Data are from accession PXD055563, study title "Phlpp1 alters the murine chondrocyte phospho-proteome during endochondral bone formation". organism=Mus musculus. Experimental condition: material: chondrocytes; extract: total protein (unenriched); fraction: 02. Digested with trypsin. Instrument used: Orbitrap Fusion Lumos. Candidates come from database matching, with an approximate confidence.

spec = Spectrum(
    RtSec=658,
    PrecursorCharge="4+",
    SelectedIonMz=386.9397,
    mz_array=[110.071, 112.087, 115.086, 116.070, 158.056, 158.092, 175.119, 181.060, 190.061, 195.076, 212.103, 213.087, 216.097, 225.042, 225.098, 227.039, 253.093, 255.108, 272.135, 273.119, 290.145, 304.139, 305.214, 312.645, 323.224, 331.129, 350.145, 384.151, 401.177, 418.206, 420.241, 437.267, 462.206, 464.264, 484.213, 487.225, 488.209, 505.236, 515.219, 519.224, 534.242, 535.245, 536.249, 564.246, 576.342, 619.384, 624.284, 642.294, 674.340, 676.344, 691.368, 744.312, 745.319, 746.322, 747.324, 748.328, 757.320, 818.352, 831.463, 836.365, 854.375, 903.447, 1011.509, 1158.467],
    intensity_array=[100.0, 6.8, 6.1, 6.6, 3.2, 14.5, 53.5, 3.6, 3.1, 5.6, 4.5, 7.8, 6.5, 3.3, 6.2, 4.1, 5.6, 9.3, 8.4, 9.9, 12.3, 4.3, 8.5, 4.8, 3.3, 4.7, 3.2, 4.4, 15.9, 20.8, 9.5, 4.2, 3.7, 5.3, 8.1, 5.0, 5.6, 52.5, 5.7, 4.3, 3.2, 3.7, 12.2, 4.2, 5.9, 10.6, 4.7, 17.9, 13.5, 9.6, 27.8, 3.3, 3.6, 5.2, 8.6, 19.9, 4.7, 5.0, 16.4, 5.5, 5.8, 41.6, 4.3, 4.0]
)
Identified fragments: y1 +R (175.119); y2 +D (290.145); y3 +Q (418.206); y4 +S (505.236); y5 +H (642.294); y6 +D (757.320); y7 +P (854.375); b1 +(+304.21)-D (420.241); b2 +R (576.342); b3 +D (691.368); b5 +PD (903.447); y1-NH3 (158.092); y2-H2O (272.135); y2-NH3 (273.119); y3-NH3 (401.177); y4-H2O (487.225); y4-NH3 (488.209); y5-H2O (624.284); y5-H2O^2 (312.645); y7-H2O (836.365); b3-NH3 (674.340); int(DP) (213.087); int(SQ) (216.097); int(HS) (225.098); int(DH) (253.093); int(PDH) (350.145); int(RDPD) (484.213); imm. H (110.071); imm. R-NH3 (112.087); cleaved tag (305.214)
Suggested sequence: (+304.21)-DRDPDHSQDR (0.99)
Mods: a TMTpro tag on the N-terminus
Formula: C55[13C]7H98N20[15N]2O24
Monoisotopic mass: 1543.7300 Da
Mass error: -0.2 ppm
Intensity explained: 71%
Taxon: Mus musculus